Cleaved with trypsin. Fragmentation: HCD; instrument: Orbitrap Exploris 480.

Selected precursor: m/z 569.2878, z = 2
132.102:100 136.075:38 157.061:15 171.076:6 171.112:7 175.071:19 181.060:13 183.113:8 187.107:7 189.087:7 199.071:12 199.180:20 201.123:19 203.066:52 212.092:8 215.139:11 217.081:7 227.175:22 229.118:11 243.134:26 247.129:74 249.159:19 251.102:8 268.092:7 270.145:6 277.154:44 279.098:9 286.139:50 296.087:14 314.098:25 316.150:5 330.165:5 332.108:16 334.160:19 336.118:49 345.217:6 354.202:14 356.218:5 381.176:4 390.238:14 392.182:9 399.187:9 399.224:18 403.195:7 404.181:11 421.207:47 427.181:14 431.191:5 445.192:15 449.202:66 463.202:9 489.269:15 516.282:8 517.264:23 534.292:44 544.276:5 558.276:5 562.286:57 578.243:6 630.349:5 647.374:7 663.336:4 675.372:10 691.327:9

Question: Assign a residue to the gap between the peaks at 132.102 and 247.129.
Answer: The peaks are 115.027 apart, matching aspartate (D) with residue mass 115.027.

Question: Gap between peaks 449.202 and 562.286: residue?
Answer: The difference is 113.084, which corresponds to leucine or isoleucine (L/I), residue mass 113.084.

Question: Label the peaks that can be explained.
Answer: 132.10 = y1 | 247.13 = y2 | 334.16 = y3 | 463.20 = y4 | 171.11 = b2 | 286.14 = b3 | 449.20 = b4 | 562.29 = b5 | 675.37 = b6 | 229.12 = y2-H2O | 316.15 = y3-H2O | 445.19 = y4-H2O | 558.28 = y5-H2O | 431.19 = b4-H2O | 544.28 = b5-H2O | 421.21 = a4 | 534.29 = a5 | 647.37 = a6 | 314.10 = ESD-H2O internal | 330.17 = IES internal | 332.11 = ESD internal | 336.12 = GDY internal | 356.22 = LIE internal | 390.24 = YLI internal | 392.18 = DYL internal | 136.08 = Imm-Y

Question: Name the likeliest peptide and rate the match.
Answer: LGDYLIESDL (confident)

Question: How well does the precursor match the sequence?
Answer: From the calculated m/z, 569.2873, an error of +0.8 ppm follows.

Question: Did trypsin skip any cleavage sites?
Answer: No, none.